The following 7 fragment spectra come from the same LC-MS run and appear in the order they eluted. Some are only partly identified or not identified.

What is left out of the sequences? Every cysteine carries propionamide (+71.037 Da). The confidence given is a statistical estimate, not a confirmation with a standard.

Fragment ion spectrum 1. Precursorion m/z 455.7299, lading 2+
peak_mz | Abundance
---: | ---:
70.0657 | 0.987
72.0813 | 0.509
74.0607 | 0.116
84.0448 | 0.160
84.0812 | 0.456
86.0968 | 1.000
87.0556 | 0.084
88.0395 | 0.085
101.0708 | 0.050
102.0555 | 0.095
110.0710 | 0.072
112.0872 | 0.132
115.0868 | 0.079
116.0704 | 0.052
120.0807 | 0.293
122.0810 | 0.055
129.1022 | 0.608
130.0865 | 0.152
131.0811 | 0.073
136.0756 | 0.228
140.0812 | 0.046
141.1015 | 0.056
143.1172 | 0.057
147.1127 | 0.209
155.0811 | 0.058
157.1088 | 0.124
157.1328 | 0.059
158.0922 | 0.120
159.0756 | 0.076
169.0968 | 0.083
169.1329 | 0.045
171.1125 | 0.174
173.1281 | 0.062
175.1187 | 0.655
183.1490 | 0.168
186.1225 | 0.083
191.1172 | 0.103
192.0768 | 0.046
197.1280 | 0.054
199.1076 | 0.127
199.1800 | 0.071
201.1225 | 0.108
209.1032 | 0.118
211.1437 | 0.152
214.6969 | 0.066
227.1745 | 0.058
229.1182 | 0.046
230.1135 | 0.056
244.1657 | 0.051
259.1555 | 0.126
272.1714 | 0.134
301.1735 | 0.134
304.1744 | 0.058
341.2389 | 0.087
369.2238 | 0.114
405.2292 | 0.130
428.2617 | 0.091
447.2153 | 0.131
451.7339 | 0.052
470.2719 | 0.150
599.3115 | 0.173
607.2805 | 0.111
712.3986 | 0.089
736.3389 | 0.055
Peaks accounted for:
- y1, 175.1187
- y5, 607.2805
- b2, 304.1744
- b6, 736.3389
- y1-H2O, 157.1088
- y1-NH3, 158.0922
- p-NH3^2, 447.2153
- immonium P, 70.0657
- immonium D, 88.0395
- immonium R-NH3, 112.0872
- immonium F, 120.0807
- immonium Y, 136.0756
Best match: RFPGYDR
Estimated confidence: 75%

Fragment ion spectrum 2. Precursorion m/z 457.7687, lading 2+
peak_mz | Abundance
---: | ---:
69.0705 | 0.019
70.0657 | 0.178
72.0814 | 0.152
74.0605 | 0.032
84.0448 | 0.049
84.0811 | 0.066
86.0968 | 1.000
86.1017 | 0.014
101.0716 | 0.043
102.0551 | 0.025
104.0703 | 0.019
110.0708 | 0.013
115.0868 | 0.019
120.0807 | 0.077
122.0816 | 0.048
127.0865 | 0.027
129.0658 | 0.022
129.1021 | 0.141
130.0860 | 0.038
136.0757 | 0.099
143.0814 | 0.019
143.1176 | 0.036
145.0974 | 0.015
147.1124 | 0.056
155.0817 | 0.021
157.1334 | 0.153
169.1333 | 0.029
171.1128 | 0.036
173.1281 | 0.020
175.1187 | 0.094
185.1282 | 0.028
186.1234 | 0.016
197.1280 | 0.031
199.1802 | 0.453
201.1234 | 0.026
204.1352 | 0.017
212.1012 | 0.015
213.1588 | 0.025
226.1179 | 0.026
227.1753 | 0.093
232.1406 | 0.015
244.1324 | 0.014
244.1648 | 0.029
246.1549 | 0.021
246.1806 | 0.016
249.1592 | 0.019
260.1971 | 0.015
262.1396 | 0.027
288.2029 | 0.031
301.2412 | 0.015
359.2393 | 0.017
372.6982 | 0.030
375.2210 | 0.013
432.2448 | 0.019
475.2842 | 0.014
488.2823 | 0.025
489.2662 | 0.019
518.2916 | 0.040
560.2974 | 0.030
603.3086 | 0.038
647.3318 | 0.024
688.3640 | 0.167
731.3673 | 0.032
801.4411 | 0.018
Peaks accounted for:
- y1, 147.1124
- y2, 262.1396
- y3, 375.2210
- y4, 432.2448
- y5, 489.2662
- y6, 560.2974
- y8, 688.3640
- y9, 801.4411
- b2, 227.1753
- y1-H2O, 129.1021
- y1-NH3, 130.0860
- y2-H2O, 244.1324
- a2, 199.1802
- GA-CO internal, 101.0716
- AA-CO internal, 115.0868
- GA internal, 129.0658
- AA internal, 143.0814
- IG-CO internal, 143.1176
- IG internal, 171.1128
- immonium K-NH3, 84.0811
- immonium L/I, 86.0968
Best match: LIGAAGGLDK
Estimated confidence: 99%

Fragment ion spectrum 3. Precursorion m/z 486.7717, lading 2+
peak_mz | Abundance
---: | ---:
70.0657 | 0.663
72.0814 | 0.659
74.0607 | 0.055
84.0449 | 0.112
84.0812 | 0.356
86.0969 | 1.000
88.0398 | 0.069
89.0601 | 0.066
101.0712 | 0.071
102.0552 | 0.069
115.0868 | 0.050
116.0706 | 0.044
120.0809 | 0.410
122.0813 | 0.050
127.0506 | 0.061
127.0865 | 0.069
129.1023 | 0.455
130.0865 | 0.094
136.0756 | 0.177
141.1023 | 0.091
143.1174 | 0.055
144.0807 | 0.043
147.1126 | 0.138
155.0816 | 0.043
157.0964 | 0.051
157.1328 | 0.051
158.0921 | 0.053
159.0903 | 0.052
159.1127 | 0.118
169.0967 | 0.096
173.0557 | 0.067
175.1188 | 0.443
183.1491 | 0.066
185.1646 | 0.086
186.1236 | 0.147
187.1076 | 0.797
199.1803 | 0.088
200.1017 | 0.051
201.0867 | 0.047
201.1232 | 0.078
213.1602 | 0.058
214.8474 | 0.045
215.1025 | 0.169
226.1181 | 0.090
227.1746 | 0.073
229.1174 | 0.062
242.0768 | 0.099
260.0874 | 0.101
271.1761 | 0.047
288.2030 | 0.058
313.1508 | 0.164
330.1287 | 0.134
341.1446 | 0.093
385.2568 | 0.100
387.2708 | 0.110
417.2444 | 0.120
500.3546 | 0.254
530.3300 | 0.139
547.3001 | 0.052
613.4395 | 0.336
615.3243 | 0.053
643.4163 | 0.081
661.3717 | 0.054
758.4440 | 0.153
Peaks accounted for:
- y1, 175.1188
- y3, 417.2444
- y4, 530.3300
- y5, 643.4163
- y6, 758.4440
- b2, 215.1025
- b3, 330.1287
- y1-NH3, 158.0921
- a1, 88.0398
- a2, 187.1076
- immonium V, 72.0814
- immonium E-H2O, 84.0449
- immonium L/I, 86.0969
- immonium E, 102.0552
Best match: DVDLLIER
Estimated confidence: 98%

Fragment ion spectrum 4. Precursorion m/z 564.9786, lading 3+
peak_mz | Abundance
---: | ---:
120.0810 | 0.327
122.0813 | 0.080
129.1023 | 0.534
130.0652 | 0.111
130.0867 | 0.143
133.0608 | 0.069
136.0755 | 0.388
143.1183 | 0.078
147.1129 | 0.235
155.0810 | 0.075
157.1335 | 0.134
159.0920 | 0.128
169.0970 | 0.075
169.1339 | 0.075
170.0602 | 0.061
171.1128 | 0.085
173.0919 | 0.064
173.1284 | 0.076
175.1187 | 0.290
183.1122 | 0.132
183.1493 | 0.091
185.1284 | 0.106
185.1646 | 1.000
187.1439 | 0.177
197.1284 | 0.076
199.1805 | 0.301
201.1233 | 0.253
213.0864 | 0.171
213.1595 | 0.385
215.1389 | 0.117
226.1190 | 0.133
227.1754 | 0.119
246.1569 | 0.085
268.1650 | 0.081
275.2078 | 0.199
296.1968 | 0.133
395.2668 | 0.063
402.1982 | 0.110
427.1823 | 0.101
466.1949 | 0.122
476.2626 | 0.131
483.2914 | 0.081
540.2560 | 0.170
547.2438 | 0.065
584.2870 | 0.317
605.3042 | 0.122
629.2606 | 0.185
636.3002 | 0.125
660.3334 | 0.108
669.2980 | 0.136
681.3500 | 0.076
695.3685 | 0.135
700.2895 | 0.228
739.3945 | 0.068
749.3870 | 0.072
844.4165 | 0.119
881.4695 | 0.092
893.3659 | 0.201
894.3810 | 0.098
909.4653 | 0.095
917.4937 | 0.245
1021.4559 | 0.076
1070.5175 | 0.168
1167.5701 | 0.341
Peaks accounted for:
- y1, 147.1129
- y2, 275.2078
- y6, 681.3500
- y7, 844.4165
- y9, 1070.5175
- y10, 1167.5701
- y10^2, 584.2870
- b2, 213.1595
- y1-H2O, 129.1023
- y1-NH3, 130.0867
- b4-H2O, 395.2668
- a2, 185.1646
- immonium Y, 136.0755
Best match: VIVTIPPEYAYGDKK
Estimated confidence: 99%
Probably co-isolated: KSPVAPDVDLEFM(ox)AR (3+, m/z 564.29): y1 175.1187, y2 246.1569, b5 483.2914, y4 540.2560, y5 669.2980, b7 695.3685, b9 909.4653

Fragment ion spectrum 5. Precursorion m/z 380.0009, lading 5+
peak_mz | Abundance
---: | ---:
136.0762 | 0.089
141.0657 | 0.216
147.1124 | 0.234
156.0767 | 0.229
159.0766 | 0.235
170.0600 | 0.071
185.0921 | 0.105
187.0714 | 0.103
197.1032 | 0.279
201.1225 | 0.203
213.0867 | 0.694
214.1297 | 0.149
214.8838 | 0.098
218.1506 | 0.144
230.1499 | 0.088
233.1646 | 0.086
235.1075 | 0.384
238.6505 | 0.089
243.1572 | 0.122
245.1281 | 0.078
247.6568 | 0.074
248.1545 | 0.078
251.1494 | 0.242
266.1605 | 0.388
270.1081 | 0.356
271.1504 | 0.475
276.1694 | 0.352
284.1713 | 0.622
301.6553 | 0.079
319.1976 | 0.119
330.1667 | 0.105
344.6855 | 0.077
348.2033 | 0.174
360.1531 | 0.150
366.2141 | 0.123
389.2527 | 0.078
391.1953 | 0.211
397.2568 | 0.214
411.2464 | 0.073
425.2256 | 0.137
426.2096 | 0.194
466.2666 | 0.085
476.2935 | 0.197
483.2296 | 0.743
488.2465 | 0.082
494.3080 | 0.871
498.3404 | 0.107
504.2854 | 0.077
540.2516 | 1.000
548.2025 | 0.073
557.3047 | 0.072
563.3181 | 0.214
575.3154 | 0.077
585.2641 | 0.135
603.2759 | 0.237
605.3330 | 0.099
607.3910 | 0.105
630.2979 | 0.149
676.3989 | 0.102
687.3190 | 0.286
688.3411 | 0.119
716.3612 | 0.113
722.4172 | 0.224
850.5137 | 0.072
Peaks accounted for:
- y1, 147.1124
- y2, 284.1713
- y3, 397.2568
- y4, 494.3080
- y4^2, 247.6568
- y5, 607.3910
- y6, 722.4172
- y7, 850.5137
- y10^2, 605.3330
- b3, 271.1504
- b5, 425.2256
- b6, 540.2516
- b7, 687.3190
- y2-H2O, 266.1605
- y4-H2O, 476.2935
- a3, 243.1572
- PGD internal, 270.1081
- PLH internal, 348.2033
- DFP internal, 360.1531
- DFK internal, 391.1953
- RPGD internal, 426.2096
- PDFK internal, 488.2465
- PDFKD internal, 603.2759
- PDFKDI internal, 716.3612
Best match: GGRPGDFPDFKDIPLHK
Estimated confidence: 99%

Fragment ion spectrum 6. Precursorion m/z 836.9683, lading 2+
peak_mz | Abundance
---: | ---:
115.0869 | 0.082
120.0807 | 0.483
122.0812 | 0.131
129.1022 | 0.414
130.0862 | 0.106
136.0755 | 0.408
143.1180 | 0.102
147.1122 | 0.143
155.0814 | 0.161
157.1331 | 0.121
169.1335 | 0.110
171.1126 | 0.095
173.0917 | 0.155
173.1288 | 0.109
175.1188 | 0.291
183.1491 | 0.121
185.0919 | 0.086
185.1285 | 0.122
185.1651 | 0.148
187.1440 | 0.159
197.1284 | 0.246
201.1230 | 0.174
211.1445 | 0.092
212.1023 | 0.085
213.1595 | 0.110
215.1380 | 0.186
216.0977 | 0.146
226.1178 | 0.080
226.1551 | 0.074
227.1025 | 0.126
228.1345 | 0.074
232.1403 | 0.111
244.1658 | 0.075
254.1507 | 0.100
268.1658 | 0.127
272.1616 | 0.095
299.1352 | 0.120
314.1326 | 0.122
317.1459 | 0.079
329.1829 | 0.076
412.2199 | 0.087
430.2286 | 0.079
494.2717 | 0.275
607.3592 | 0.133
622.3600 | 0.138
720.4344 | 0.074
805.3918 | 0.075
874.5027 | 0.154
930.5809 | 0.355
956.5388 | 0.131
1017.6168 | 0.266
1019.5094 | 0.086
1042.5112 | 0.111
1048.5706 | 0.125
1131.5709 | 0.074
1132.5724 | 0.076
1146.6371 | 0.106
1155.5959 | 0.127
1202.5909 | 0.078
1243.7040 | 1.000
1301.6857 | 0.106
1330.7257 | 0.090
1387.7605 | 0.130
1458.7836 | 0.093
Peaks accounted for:
- y1, 175.1188
- y2, 232.1403
- y4, 494.2717
- y5, 607.3592
- y6, 720.4344
- y8, 930.5809
- y9, 1017.6168
- y10, 1146.6371
- y11, 1243.7040
- y11^2, 622.3600
- y12, 1330.7257
- y13, 1387.7605
- y14, 1458.7836
- b2, 215.1380
- b5, 430.2286
- b2-H2O, 197.1284
- b3-H2O, 268.1658
- b5-H2O, 412.2199
- b11-H2O, 1048.5706
- a2, 187.1440
- TA-H2O internal, 155.0814
- TA internal, 173.0917
- PL-CO internal, 183.1491
- SP internal, 185.0919
- PL internal, 211.1445
- AGS internal, 216.0977
- PE internal, 227.1025
- SPE internal, 314.1326
- TAGS internal, 317.1459
- immonium Y, 136.0755
Best match: LTAGSPESPLLIYVGR
Estimated confidence: 99%

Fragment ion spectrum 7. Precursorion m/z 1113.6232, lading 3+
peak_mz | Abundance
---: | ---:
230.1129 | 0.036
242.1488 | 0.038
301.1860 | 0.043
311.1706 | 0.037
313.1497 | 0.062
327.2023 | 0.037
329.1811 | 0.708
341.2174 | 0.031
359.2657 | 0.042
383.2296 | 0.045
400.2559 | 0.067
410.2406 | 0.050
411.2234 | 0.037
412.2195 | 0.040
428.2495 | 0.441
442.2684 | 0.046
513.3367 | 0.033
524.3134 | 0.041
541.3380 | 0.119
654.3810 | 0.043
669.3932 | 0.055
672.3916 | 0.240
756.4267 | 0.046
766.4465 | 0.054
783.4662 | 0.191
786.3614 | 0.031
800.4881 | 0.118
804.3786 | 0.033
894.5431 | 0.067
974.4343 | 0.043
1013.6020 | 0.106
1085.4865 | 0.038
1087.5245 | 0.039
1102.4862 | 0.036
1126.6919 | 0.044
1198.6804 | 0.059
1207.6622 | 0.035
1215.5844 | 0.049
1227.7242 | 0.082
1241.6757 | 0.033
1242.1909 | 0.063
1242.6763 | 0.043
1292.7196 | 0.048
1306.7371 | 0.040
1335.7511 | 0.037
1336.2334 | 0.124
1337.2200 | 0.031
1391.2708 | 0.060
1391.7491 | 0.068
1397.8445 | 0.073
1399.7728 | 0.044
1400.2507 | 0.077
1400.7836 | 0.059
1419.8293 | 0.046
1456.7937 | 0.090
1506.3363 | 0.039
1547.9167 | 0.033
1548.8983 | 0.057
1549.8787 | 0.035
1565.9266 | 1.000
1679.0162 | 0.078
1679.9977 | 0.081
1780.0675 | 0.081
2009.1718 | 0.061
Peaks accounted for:
- y3, 359.2657
- y6, 672.3916
- y7, 800.4881
- y9, 1013.6020
- y10, 1126.6919
- y11, 1227.7242
- y13, 1397.8445
- y15, 1565.9266
- y15^2, 783.4662
- y16, 1679.0162
- y17, 1780.0675
- y19, 2009.1718
- y24^2, 1241.6757
- y26^2, 1335.7511
- y27^2, 1399.7728
- b3, 329.1811
- b4, 428.2495
- b5, 541.3380
- b6, 669.3932
- b7, 756.4267
- y6-H2O, 654.3810
- y15-H2O, 1547.9167
- y15-NH3, 1548.8983
- y27-NH3^2, 1391.2708
- b3-H2O, 311.1706
- b4-H2O, 410.2406
- b4-NH3, 411.2234
- b5-NH3, 524.3134
- a3, 301.1860
- a4, 400.2559
- a5, 513.3367
- TQ internal, 230.1129
- IQ internal, 242.1488
- NIV internal, 327.2023
- VIQ internal, 341.2174
- TIPA internal, 383.2296
- LTIN internal, 442.2684
Best match: TNIVIQSTSGTEVTQTIPAGLTINVKPTDVIK
Estimated confidence: 99%

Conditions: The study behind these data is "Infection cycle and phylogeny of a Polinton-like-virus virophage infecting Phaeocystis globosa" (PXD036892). Conditions of this sample: method: Q Exactive HF. Protease for the digest: trypsin. Method used for fragmentation: HCD.